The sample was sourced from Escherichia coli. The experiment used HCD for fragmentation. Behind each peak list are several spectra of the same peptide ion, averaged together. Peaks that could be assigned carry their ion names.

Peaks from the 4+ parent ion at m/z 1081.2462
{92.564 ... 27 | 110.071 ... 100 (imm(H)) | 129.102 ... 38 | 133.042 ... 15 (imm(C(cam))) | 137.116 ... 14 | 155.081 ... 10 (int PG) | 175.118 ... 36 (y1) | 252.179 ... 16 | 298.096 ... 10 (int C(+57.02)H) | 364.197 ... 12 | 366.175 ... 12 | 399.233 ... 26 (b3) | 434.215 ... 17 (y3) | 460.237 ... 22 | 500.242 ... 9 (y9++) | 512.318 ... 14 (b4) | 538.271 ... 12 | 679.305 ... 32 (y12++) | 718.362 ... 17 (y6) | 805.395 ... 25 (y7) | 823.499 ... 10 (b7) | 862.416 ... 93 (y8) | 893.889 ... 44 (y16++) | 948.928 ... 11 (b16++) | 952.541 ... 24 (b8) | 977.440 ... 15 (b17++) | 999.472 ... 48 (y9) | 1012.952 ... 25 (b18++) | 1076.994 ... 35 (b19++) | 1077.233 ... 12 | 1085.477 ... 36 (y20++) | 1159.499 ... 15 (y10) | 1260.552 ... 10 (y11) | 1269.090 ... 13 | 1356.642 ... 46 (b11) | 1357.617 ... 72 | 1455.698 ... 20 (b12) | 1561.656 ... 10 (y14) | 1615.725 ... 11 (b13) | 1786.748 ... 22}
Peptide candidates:
#1 EIRIPTLEEC(+57.02)DVC(+57.02)HGSGAKPGTQPQTCPTC(+57.02)HGSGQVQMR 0.99
Mods: carbamidomethylation on C10, carbamidomethylation on C13 and carbamidomethylation on C30 | Chemical formula: C175H285N57O61S5 | Protein: Chaperone protein DnaJ (dnaJ, P08622)